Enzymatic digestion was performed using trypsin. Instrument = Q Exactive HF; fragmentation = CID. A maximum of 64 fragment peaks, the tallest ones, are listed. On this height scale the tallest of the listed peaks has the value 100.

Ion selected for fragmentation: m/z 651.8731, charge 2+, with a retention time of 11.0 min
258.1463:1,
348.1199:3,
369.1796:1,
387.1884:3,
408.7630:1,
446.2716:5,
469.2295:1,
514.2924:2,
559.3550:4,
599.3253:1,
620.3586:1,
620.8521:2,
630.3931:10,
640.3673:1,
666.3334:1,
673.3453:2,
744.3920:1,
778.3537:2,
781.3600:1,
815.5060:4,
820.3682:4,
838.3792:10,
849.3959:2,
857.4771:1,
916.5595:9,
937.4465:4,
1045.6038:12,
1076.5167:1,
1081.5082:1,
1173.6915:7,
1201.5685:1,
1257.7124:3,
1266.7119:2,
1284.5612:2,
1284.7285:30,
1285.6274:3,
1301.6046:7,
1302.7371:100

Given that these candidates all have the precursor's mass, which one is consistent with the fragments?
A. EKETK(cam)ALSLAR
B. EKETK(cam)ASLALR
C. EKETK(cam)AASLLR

Answer: A

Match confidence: very likely
Assignments: {"446.2716": "y4", "559.3550": "y5", "630.3931": "y6", "815.5060": "y7", "916.5595": "y8", "1045.6038": "y9", "1173.6915": "y10", "258.1463": "b2", "387.1884": "b3", "673.3453": "b5", "744.3920": "b6", "857.4771": "b7", "514.2924": "y9-18(2+)", "369.1796": "b3-18", "1302.7371": "p"}